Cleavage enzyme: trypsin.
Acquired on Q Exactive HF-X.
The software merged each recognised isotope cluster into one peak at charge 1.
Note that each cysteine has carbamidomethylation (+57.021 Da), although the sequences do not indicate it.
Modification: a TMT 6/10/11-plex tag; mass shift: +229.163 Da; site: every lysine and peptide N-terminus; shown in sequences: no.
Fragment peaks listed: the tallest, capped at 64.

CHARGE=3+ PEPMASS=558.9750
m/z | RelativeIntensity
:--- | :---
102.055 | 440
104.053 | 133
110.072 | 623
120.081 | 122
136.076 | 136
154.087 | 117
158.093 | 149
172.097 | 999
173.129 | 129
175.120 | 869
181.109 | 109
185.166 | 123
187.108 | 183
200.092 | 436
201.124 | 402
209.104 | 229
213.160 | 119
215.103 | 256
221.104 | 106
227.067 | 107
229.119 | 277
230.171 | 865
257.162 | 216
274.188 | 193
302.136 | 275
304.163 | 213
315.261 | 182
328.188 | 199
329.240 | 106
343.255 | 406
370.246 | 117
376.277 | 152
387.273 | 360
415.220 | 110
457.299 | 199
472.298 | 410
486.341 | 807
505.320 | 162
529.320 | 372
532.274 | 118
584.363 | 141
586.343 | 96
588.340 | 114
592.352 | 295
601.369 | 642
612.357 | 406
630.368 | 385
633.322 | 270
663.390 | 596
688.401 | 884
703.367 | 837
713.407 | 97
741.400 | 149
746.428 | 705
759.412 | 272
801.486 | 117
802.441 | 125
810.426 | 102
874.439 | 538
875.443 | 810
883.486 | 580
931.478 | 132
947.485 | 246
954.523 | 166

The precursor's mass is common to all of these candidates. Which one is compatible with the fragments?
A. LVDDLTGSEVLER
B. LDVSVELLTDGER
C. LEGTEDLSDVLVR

Choose C, LEGTEDLSDVLVR. Matched b and y ions: 3 for A, 3 for B and 13 for C.

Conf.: firm, 99%
Explained peaks:
y1: 175.120
y2: 274.188
y3: 387.273
y4: 486.341
y5: 601.369
y6: 688.401
y7: 801.486
b1: 343.255
b2: 472.298
b3: 529.320
b4: 630.368
b5: 759.412
b6: 874.439
y1-NH3: 158.093
y2-NH3: 257.162
y3-NH3: 370.246
b4-H2O: 612.357
b5-H2O: 741.400
a1: 315.261
int(SDV): 302.136
int(DVL): 328.188
int(LSDV): 415.220
imm E: 102.055
cleaved tag: 230.171